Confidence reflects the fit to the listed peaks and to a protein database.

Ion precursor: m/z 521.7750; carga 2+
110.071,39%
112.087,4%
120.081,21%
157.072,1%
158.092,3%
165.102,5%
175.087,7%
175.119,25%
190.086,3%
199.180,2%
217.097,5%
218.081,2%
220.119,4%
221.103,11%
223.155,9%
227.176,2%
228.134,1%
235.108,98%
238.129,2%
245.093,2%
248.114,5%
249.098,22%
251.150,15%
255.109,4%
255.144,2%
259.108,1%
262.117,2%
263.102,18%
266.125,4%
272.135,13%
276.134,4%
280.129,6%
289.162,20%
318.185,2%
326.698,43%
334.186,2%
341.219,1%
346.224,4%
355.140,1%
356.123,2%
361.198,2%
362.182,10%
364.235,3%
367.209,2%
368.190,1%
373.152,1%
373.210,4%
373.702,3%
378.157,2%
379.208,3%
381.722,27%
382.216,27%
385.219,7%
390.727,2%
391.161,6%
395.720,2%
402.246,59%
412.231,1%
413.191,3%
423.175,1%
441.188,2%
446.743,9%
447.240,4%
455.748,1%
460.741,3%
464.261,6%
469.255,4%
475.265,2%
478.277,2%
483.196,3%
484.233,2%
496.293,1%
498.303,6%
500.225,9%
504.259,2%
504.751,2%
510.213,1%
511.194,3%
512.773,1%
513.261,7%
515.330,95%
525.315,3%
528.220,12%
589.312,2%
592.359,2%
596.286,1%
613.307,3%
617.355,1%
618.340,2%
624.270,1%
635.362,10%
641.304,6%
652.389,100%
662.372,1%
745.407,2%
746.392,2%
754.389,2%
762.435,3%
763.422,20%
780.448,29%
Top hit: DFQHLLNR (prob. 99%)
PTMs: none
Formula: C46H71N15O13
Theoretical neutral mass: 1041.5356 Da
Mass error: -0.1 ppm
Precursor neutral mass: 1041.535 Da
Assigned peaks:
175.119  y1
289.162  y2
402.246  y3
515.330  y4
652.389  y5
326.698  y5++
780.448  y6
390.727  y6++
464.261  y7++
263.102  b2
391.161  b3
528.220  b4
641.304  b5
754.389  b6
158.092  y1-NH3
272.135  y2-NH3
385.219  y3-NH3
498.303  y4-NH3
635.362  y5-NH3
318.185  y5-NH3++
763.422  y6-NH3
382.216  y6-NH3++
455.748  y7-NH3++
245.093  b2-H2O
373.152  b3-H2O
510.213  b4-H2O
511.194  b4-NH3
235.108  a2
500.225  a4
613.307  a5
512.773  prec-H2O++
513.261  prec-NH3++
199.180  internal LL-CO
223.155  internal HL-CO
227.176  internal LL
228.134  internal LN
238.129  internal QH-CO
251.150  internal HL
266.125  internal QH
276.134  internal FQ
341.219  internal LLN
364.235  internal HLL
379.208  internal QHL
413.191  internal FQH
478.277  internal HLLN
110.071  imm H
112.087  imm R-NH3
120.081  imm F

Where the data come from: Recorded for this sample: run type: standard. The data were collected using HCD fragmentation. Material: synthetic peptides.